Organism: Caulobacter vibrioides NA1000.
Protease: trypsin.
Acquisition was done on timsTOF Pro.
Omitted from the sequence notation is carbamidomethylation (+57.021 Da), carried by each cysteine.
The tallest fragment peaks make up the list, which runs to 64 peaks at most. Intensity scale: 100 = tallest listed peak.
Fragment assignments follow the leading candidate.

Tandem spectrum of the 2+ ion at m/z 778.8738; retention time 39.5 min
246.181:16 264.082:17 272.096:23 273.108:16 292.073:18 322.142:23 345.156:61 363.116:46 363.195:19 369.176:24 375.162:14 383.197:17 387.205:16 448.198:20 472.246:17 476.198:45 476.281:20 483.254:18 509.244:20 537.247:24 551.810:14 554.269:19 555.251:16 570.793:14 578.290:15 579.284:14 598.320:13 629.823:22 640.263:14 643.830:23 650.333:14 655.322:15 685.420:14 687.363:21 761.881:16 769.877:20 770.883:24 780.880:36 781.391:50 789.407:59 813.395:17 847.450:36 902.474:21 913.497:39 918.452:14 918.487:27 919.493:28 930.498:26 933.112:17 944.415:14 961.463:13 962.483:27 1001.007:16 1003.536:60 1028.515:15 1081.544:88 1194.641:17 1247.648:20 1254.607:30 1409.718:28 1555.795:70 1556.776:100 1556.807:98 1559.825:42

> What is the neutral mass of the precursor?
Result 1555.733 Da; calc: (m/z − 1.00728) × 2.

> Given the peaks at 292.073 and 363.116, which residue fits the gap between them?
Taking the difference yields 71.043, in agreement with alanine (A), residue mass 71.037.

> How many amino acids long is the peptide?
Peptide length = 13 residues.

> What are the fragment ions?
363.195 -> y3, 476.281 -> y4, 847.450 -> y7, 918.487 -> y8, 1081.544 -> y9, 1194.641 -> y10, 292.073 -> b2, 363.116 -> b3, 476.198 -> b4, 1247.648 -> y11-H2O, 264.082 -> a2, 769.877 -> precursor-H2O++, 345.156 -> int(CAL), 919.493 -> y8 iso1

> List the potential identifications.
MCALYAEELITSR
Match probability: 0.99